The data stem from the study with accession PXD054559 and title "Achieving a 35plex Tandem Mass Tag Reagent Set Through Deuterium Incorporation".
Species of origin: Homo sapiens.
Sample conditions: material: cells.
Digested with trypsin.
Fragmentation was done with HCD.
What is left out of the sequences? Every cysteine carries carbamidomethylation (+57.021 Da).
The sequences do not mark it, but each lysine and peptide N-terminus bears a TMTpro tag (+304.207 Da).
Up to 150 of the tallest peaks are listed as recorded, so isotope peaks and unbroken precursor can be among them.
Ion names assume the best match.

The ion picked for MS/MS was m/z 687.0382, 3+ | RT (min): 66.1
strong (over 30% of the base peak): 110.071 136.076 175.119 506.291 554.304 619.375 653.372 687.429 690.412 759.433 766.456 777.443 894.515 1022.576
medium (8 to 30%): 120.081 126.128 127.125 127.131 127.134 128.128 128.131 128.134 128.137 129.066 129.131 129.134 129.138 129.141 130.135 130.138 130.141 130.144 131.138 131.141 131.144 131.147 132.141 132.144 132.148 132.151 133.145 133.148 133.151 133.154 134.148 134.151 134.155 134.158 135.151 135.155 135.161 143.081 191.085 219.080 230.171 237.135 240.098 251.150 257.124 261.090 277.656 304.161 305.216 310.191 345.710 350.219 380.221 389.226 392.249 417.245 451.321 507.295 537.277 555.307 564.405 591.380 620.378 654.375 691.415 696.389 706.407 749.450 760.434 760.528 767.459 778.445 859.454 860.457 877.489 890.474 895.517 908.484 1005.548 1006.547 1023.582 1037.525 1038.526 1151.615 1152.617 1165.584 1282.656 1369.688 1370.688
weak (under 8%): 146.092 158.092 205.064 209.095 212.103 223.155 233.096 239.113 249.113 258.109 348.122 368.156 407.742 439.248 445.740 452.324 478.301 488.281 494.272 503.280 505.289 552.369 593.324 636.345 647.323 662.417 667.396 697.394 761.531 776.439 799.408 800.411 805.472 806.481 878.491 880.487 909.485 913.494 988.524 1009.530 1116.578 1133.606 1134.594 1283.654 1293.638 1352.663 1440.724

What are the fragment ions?
y1 at 175.119; y2 at 304.161; y3 at 417.245; y4 at 554.304; y4 2+ at 277.656; y5 at 653.372; y6 at 766.456; y7 at 894.515; y8 at 1022.576; y9 at 1151.615; y10 at 1282.656; y11 at 1369.688; y12 at 1440.724; b1 at 392.249; b2 at 506.291; b3 at 619.375; b4 at 690.412; b5 at 777.443; b6 at 908.484; b7 at 1037.525; b8 at 1165.584; b9 at 1293.638; y1-NH3 at 158.092; y4-NH3 at 537.277; y5-NH3 at 636.345; y7-NH3 at 877.489; y7-NH3 2+ at 439.248; y8-NH3 at 1005.548; y8-NH3 2+ at 503.280; y9-H2O at 1133.606; y9-NH3 at 1134.594; y11-NH3 at 1352.663; b2-H2O at 488.281; b5-H2O at 759.433; b6-H2O at 890.474; a3 at 591.380; a4 at 662.417; a5 at 749.450; a6 at 880.487; a7 at 1009.530; SM-CO internal at 191.085; SM internal at 219.080; HL-CO internal at 223.155; ME-CO internal at 233.096; VH internal at 237.135; EQ-H2O internal at 240.098; HL internal at 251.150; QQ internal at 257.124; EQ internal at 258.109; ME internal at 261.090; SME internal at 348.122; IVH internal at 350.219; imm. H at 110.071; tag ion at 305.216; reporter ion at 126.128; reporter ion at 127.125; reporter ion at 127.131; reporter ion at 127.134; reporter ion at 128.128; reporter ion at 128.131; reporter ion at 128.134; reporter ion at 128.137; reporter ion at 129.131; reporter ion at 129.134; reporter ion at 129.138; reporter ion at 129.141; reporter ion at 130.135; reporter ion at 130.138; reporter ion at 130.141; reporter ion at 130.144; reporter ion at 131.138; reporter ion at 131.141; reporter ion at 131.144; reporter ion at 131.147; reporter ion at 132.141; reporter ion at 132.144; reporter ion at 132.148; reporter ion at 132.151; reporter ion at 133.145; reporter ion at 133.148; reporter ion at 133.151; reporter ion at 133.154; reporter ion at 134.148; reporter ion at 134.151; reporter ion at 134.155; reporter ion at 134.158; reporter ion at 135.151; reporter ion at 135.155; reporter ion at 135.161; b2 isotope at 507.295; y4 isotope at 555.307; b3 isotope at 620.378; y5 isotope at 654.375; b4 isotope at 691.415; b5-H2O isotope at 760.434; y6 isotope at 767.459; b5 isotope at 778.445; y7-NH3 isotope at 878.491; y7 isotope at 895.517; b6 isotope at 909.485; y8-NH3 isotope at 1006.547; y8 isotope at 1023.582; b7 isotope at 1038.526; y9 isotope at 1152.617; y10 isotope at 1283.654; y11 isotope at 1370.688

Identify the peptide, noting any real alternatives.
- SNLASMEQQIVHLER - 99%

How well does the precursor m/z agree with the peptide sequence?
Compared with the calculated m/z (687.0357), the error amounts to +3.6 ppm.

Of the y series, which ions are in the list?
y1, y2, y3, y4, y5, y6, y7, y8, y9, y10, y11 and y12.

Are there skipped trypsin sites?
Count: 0.

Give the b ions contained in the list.
b1, b2, b3, b4, b5, b6, b7, b8 and b9.